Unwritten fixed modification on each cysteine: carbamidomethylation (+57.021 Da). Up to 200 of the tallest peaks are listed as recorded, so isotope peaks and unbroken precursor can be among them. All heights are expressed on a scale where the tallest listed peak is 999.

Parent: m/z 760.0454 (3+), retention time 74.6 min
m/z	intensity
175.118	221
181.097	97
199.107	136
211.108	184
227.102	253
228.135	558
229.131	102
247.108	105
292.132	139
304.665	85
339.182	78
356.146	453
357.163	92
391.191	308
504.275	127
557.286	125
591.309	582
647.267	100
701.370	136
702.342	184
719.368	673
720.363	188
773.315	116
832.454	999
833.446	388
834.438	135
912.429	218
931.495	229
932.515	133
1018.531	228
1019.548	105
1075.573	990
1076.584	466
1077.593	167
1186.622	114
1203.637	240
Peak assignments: 832.454 is y7+ | 1075.573 is y10+ | 719.368 is y6+ | 591.309 is y5+ | 228.135 is b2+ | 1076.584 is y10+ M+1 | 356.146 is internal PEE | 391.191 is y3+ | 227.102 is internal PE | 1203.637 is y11+ | 175.118 is y1+ | 912.429 is b8+ | 702.342 is y6-NH3+ | 211.108 is b2-NH3+ | 1077.593 is y10+ M+2 | 701.370 is y6-H2O+ | 199.107 is internal TP | 504.275 is y4+ | 557.286 is b5+ | 1186.622 is y11-NH3+ | 647.267 is internal PEEYQ | 181.097 is internal TP-H2O
Plausible peptides:
- VQIDTPEEYQGSVIQSLSER (99%)
Backbone bonds with an ion: 11 of 19; Source protein: Large ribosomal subunit assembly factor BipA (bipA, A0A0H2ZQ39); Species: Streptococcus pneumoniae; Residues whose order the peaks leave open: V1-Q2, I3-T5, P6-E8, G11-V13, S18-E19

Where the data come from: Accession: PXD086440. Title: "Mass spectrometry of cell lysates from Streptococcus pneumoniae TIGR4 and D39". The study covers Streptococcus pneumoniae TIGR4 and Streptococcus pneumoniae D39. Cell lysates of Streptococcus pneumoniae strains TIGR4, a TIGR4 prp deletion mutant and D39 were fractionated by size-exclusion chromatography to identify an unknown protease. Protein bands from SDS-PAGE of the collected fractions were excised and identified by LC-MS/MS. Sample details: strain: TIGR4; genotype: wild type; material: cell lysate; extract: size-exclusion fractions 4-5, >10 kDa, SDS-PAGE band. The proteins were cleaved with trypsin. Which instrument? Q Exactive HF.